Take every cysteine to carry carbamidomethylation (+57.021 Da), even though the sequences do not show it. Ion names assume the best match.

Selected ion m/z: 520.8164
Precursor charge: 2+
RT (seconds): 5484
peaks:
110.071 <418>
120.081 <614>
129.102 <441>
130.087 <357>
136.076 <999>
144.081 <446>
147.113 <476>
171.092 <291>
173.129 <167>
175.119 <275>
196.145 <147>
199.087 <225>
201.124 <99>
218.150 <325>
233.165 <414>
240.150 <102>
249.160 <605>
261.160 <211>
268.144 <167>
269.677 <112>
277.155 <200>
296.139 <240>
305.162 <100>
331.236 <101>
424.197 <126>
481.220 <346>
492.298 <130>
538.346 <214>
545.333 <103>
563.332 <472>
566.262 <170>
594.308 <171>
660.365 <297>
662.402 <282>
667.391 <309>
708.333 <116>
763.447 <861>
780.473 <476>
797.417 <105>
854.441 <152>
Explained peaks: 175.119 is y_1, 538.346 is y_4, 269.677 is y_4^2, 667.391 is y_5, 780.473 is y_6, 261.160 is b_2, 763.447 is y_6-NH3, 233.165 is a_2, 110.071 is imm H, 120.081 is imm F
Matches:
#1 FLLEHLLR [high]
Explained intensity: 33%
Bond coverage: 4 of 7
Order taken from the database: F1-L2, H5-L7

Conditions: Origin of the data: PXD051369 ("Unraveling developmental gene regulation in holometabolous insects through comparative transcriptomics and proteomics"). Sample from Bombyx mori. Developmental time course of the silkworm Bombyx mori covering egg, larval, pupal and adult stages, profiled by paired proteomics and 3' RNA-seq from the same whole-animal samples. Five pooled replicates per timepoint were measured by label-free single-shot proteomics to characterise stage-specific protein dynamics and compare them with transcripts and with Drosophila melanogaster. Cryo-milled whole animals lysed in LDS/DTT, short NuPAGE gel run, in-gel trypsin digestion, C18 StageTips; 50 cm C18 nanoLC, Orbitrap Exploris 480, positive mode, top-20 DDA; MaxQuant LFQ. Experimental condition: material: whole animal; time: pupa, day 3 post-pupation; stage: pupa. The peptides come from proteins digested with trypsin. These are HCD spectra acquired on Orbitrap Exploris 480.